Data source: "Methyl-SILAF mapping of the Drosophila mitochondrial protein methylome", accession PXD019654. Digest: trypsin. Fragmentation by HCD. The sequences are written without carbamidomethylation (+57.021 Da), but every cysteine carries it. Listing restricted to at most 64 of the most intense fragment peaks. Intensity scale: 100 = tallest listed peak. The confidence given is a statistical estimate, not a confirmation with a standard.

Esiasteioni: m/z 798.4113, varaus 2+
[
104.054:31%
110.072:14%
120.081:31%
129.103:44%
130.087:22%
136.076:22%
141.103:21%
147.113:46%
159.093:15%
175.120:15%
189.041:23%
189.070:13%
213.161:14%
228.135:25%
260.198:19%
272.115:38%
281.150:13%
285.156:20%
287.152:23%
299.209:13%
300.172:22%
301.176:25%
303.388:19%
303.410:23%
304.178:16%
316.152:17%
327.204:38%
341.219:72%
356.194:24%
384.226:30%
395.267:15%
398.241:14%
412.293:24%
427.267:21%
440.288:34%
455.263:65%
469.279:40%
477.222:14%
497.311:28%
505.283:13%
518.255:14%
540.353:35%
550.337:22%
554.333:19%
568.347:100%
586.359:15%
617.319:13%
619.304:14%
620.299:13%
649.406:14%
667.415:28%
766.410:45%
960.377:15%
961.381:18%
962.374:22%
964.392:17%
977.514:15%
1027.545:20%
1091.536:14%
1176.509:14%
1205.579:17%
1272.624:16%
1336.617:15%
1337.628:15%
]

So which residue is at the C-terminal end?
Lysine (K)

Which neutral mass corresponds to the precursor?
M = (m/z − 1.00728) × 2 = 1594.808 Da.

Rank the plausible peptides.
FRPAM[+15.9949]PLFDNMIK
Confidence: confident

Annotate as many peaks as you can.
104.054 imm. M, 120.081 imm. F, 129.103 y1-H2O+, 130.087 y1-NH3+, 147.113 y1+, 260.198 y2+, 287.152 b2-NH3+, 304.178 b2+, 505.283 y4+, 619.304 b5+, 766.410 prec-CH4SO++, 977.514 y8+, 1027.545 b9-CH4SO+, 1091.536 b9+, 1205.579 b10+, 1272.624 b11-CH4SO+, 1336.617 b11+, 1337.628 b11+ isotope

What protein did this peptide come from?
Isochorismatase domain-containing protein 1 (Dmel\CG3663, Q9W127), residues 24 to 36.

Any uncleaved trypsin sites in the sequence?
Zero missed sites.